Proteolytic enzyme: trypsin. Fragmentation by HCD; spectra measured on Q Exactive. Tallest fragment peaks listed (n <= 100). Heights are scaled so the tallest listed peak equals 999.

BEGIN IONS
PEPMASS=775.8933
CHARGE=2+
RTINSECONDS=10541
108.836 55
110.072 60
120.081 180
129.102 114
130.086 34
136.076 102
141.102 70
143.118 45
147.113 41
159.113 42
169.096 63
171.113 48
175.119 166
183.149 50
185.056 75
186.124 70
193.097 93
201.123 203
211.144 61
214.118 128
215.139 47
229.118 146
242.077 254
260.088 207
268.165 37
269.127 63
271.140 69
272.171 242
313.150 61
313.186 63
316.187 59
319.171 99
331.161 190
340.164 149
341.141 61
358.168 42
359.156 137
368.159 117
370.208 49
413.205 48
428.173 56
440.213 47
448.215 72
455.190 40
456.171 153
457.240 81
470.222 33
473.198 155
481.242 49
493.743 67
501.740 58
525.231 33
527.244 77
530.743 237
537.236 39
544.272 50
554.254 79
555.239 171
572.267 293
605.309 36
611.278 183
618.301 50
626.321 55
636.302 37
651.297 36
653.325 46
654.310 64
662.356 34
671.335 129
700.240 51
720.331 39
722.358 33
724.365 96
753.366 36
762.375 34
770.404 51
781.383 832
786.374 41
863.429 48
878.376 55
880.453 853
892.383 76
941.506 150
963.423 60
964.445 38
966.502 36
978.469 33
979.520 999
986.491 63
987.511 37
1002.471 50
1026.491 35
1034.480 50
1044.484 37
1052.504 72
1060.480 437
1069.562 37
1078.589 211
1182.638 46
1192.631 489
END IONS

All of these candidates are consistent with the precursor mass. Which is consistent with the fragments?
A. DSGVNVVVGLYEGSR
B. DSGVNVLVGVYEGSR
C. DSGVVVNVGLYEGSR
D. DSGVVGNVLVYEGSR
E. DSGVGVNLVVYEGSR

A, namely DSGVNVVVGLYEGSR. Matching the b and y ions to the spectrum gives 16 for A, 11 for B, 12 for C, 7 for D and 7 for E.

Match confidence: 0.99
What each peak is: 175.119 y1; 319.171 y3; 448.215 y4; 611.278 y5; 724.365 y6; 781.383 y7; 880.453 y8; 979.520 y9; 1078.589 y10; 1192.631 y11; 260.088 b3; 359.156 b4; 473.198 b5; 572.267 b6; 671.335 b7; 770.404 b8; 863.429 y8-NH3; 185.056 b2-H2O; 242.077 b3-H2O; 341.141 b4-H2O; 455.190 b5-H2O; 456.171 b5-NH3; 554.254 b6-H2O; 555.239 b6-NH3; 653.325 b7-H2O; 654.310 b7-NH3; 331.161 a4; 544.272 a6; 143.118 internal GL-CO; 171.113 internal GL; 186.124 internal VN-CO; 214.118 internal VN; 271.140 internal GVN; 313.186 internal VNV; 358.168 internal SGVN; 370.208 internal GVNV; 136.076 immonium Y